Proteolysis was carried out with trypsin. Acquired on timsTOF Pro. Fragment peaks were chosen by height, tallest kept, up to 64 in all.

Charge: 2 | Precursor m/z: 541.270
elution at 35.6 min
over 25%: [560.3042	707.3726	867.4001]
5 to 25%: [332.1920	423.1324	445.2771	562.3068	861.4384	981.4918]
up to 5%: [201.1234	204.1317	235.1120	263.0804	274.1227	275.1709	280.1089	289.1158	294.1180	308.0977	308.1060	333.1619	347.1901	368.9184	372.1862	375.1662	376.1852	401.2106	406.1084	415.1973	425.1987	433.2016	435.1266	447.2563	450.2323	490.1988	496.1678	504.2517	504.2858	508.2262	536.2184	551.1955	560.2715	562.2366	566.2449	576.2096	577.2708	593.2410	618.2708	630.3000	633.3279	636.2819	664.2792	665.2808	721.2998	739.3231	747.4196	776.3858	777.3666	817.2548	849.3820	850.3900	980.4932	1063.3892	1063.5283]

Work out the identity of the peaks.
204.1317 → y2
275.1709 → y3
332.1920 → y4
445.2771 → y5
560.3042 → y6
707.3726 → y7
867.4001 → y8
980.4932 → y9
375.1662 → b3
849.3820 → y8-H2O
425.1987 → y8-H2O²⁺
274.1227 → internal LC[+57.0215]
280.1089 → internal C[+57.0215]F-CO
308.1060 → internal C[+57.0215]F
376.1852 → internal FDL
423.1324 → internal C[+57.0215]FD
536.2184 → internal LC[+57.0215]FD

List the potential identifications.
TLC[+57.0215]FDLGAGK
How sure: 0.99
Other candidates: none found

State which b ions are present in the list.
b3.

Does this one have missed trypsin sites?
No missed cleavages.

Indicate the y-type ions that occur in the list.
y2, y3, y4, y5, y6, y7, y8 and y9.